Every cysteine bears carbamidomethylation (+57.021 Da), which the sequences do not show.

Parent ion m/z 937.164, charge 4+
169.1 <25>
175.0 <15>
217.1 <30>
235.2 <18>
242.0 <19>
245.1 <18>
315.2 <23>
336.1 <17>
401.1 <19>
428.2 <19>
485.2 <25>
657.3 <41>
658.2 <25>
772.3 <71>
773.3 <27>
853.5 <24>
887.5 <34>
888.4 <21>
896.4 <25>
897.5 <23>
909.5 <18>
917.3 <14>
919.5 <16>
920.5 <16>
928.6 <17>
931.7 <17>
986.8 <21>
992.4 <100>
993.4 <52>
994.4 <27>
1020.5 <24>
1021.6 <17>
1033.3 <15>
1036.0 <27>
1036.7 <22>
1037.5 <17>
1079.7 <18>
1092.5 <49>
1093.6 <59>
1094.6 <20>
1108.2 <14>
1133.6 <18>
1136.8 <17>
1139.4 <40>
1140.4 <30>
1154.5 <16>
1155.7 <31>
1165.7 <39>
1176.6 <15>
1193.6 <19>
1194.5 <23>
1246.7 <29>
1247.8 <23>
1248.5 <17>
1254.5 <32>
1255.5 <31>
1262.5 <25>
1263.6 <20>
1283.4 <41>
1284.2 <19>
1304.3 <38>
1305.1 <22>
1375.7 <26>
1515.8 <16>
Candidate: GPQGHQGPAGPP(ox)GPP(ox)GP(ox)P(ox)GP(ox)PGVSGGGYDFGYDGDFYR - very low, 25% / GPQGHQGPAGP(ox)PGPP(ox)GP(ox)P(ox)GPP(ox)GVSGGGYDFGYDGDFYR - very low, 20% / GPQGHQGPAGP(ox)PGPP(ox)GPP(ox)GP(ox)P(ox)GVSGGGYDFGYDGDFYR - very low, 10% / GPQGHQGPAGP(ox)P(ox)GPP(ox)GPP(ox)GP(ox)PGVSGGGYDFGYDGDFYR - very low, 5% / another sequence or form - low, 40%
These differ only in where the modification sits.
Neutral mass: 3744.627 Da
Identified fragments under the best match: 175.0 = y1 | 485.2 = y3 | 657.3 = y5 | 772.3 = y6 | 992.4 = y8 | 1139.4 = y9 | 1254.5 = y10 | 887.5 = b10 | 1154.5 = b13 | 909.5 = b20(2+) | 986.8 = b22(2+) | 1036.0 = b23(2+) | 1079.7 = b24(2+) | 1108.2 = b25(2+) | 1246.7 = b28(2+) | 1304.3 = b29(2+) | 917.3 = y7-H2O | 773.3 = y6 iso1 | 888.4 = b10 iso1 | 993.4 = y8 iso1 | 1140.4 = y9 iso1 | 1255.5 = y10 iso1

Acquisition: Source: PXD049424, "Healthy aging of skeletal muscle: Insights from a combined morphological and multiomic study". Sample species: Homo sapiens. Experimental condition: material: skeletal muscle biopsy; clinical group: healthy (no neuromuscular disorder); extract: whole tissue protein lysate, tryptic digest. Digestion: trypsin. Fragmentation by HCD; spectra measured on Orbitrap Fusion Lumos. Fragment tolerance: 0.5 m/z.